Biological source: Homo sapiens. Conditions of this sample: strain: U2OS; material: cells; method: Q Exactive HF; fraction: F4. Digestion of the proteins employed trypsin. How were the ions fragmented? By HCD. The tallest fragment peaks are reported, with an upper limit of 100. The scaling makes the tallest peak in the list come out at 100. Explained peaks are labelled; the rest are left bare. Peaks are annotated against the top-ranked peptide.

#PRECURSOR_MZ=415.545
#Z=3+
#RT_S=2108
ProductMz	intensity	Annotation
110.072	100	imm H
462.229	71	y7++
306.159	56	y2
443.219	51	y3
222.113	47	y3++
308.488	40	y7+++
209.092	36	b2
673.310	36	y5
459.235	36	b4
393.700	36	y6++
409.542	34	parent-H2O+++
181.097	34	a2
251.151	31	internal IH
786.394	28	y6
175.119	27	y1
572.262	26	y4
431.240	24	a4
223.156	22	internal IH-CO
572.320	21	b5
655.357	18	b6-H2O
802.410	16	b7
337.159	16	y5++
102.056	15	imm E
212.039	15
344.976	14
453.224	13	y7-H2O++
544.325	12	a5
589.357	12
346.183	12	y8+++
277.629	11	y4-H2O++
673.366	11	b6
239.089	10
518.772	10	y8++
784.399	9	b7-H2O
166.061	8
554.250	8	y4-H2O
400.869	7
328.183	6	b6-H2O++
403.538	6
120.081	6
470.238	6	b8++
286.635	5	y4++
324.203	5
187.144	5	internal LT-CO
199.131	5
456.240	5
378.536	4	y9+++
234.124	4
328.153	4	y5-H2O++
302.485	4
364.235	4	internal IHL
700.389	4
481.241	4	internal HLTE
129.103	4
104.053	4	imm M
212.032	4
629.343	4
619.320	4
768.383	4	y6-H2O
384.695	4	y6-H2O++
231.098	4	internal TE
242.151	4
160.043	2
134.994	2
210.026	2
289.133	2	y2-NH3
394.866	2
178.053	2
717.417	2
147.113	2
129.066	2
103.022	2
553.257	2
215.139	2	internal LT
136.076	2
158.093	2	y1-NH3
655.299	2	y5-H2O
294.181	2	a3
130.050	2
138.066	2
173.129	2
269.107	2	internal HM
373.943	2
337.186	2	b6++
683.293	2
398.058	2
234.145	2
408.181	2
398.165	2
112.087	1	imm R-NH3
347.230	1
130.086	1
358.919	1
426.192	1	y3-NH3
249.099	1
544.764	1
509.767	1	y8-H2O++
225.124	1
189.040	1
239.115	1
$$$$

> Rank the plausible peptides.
{"[Gln->pyro-Glu]-QPIHLTEHMR": "secure"}